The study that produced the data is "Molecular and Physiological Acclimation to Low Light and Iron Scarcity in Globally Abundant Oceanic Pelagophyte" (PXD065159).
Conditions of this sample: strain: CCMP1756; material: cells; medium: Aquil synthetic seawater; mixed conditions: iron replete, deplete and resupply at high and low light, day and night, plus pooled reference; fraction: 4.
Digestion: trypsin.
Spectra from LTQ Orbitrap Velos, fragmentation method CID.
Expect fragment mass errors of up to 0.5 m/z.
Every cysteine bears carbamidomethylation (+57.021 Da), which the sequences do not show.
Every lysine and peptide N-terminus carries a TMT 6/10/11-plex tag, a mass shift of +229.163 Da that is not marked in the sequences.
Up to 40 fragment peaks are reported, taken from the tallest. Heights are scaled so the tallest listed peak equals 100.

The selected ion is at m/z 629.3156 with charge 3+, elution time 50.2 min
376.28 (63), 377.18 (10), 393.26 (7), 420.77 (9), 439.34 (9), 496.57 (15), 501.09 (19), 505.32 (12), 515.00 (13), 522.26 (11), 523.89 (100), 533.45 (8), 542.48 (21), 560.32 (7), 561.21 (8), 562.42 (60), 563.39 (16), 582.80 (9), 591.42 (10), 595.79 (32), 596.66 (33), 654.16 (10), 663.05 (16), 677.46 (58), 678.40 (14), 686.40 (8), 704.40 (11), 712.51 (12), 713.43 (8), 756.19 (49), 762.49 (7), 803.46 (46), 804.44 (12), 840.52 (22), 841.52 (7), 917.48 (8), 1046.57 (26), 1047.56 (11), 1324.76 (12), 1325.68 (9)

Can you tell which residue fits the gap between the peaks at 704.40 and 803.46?
The two peaks differ by 99.06; this matches valine (V), residue mass 99.07.

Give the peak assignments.
376.28 [y1 +K]; 562.42 [y2 +W]; 677.46 [y3 +D]; 840.52 [y4 +Y]; 420.77 [y4(2+)]; 542.48 [y6(2+) +NE]; 560.32 [b3 +NTD]; 704.40 [b5 +GS]; 803.46 [b6 +V]; 917.48 [b7 +N]; 1046.57 [b8 +E]; 523.89 [b8(2+)]; 1324.76 [b10 +YD]; 663.05 [b10(2+)]; 756.19 [b11(2+) +W]; 533.45 [y6-H2O(2+)]; 712.51 [y10-H2O(2+)]; 686.40 [b5-H2O]; 393.26 [b6-H2O(2+)]; 515.00 [b8-H2O(2+)]; 596.66 [b9-H2O(2+)]; 377.18 [y1 13C]; 563.39 [y2 13C]; 678.40 [y3 13C]; 804.44 [b6 13C]; 841.52 [y4 13C]; 1047.56 [b8 13C]; 1325.68 [b10 13C]

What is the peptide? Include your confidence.
  NTDGSVNEYDWK 99%

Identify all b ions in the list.
b3, b5, b6, b7, b8, b10 and b11.

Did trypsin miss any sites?
The peptide contains none.

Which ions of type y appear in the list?
y1, y2, y3, y4 and y6.